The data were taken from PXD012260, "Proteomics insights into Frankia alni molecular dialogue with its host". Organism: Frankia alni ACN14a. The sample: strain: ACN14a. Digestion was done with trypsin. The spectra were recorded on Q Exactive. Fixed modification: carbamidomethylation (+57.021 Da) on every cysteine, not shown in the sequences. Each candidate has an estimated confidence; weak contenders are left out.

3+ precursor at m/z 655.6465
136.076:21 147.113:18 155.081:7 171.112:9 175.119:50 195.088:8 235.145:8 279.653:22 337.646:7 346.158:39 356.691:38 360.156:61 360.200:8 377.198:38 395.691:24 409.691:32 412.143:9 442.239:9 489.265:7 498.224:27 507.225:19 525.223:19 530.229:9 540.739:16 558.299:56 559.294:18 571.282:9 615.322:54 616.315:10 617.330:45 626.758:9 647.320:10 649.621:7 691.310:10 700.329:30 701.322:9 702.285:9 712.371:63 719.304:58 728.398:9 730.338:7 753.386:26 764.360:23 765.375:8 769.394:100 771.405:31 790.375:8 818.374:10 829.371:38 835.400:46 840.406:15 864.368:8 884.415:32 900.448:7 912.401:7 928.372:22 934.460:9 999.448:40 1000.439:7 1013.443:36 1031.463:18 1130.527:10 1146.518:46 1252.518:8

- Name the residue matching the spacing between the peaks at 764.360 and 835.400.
  Difference 71.040, in line with alanine (A) (residue mass 71.037).

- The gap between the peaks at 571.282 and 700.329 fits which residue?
  The residue matching the gap of 129.047 is glutamate (E), residue mass 129.043.

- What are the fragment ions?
  - y1 +K, 147.113
- y5, 489.265
- y7 +GA, 617.330
- y8 +M[+15.9949], 764.360
- y9 +A, 835.400
- y10 +V, 934.460
- b4, 442.239
- b5 +E, 571.282
- b6 +E, 700.329
- b7 +E, 829.371
- b9 +TT, 1031.463
- b10 +V, 1130.527
- y9-NH3, 818.374
- y9-NH3++, 409.691
- b8-H2O, 912.401
- b9-H2O, 1013.443
- b9-H2O++, 507.225

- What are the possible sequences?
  {"RVADEEETTVAM[+15.9949]GAAAAEK": "99%"}
Probably co-isolated: CGGHLGHVFDDGPGPTGQR, 3+, precursor 655.30. Ions: y1 175.119, y3 360.200, b4 412.143, b5 525.223, y5 558.299, y6 615.322, y7 712.371, b7 719.304, y8 769.394, y9 884.415, y10 999.448, y11 1146.518, b12 1252.518